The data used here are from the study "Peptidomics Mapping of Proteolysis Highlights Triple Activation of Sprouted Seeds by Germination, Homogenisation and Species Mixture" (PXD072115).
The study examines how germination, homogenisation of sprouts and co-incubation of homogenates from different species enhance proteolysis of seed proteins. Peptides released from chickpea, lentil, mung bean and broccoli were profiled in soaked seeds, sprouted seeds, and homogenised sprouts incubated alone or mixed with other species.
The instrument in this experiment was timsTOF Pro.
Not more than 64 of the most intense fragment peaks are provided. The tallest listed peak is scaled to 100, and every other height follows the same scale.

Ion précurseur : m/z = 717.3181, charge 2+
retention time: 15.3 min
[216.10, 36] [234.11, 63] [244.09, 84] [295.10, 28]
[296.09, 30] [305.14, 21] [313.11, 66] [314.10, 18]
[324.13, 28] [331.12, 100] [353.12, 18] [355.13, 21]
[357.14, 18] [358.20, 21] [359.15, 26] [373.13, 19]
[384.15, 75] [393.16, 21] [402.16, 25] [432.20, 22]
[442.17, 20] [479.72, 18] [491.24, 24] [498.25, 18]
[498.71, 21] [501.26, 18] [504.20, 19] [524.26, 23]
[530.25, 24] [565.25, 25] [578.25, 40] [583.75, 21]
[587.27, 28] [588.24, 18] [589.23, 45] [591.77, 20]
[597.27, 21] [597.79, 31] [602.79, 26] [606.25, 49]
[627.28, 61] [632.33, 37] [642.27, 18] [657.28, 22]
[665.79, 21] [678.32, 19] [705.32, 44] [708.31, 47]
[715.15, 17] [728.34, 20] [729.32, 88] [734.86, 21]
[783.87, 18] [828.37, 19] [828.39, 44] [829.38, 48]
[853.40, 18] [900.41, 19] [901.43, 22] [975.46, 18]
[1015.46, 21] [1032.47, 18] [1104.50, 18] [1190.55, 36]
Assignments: 216.10 (a2) | 234.11 (y2) | 244.09 (b2) | 305.14 (y3) | 313.11 (b3-H2O) | 314.10 (b3-NH3) | 324.13 (GHE internal) | 331.12 (b3) | 384.15 (b4-H2O) | 402.16 (b4) | 479.72 (y9-NH3 2+) | 565.25 (b11 2+) | 588.24 (b6-H2O) | 589.23 (b6-NH3) | 591.77 (b12-H2O 2+) | 606.25 (b6) | 705.32 (b7) | 708.31 (prec-H2O 2+) | 729.32 (y7) | 828.39 (y8) | 975.46 (y9) | 1015.46 (y10-NH3) | 1032.47 (y10) | 1190.55 (y12)
Candidate peptides:
  NESAGFVGHETATN (0.99)
Modifications: none; Molecular formula: C59H88N18O24; Intensity explained: 51%; Bond coverage: 8 of 13; Species: Cicer arietinum; Residues the ladder does not order: N1-E2, G8-T11, T13-N14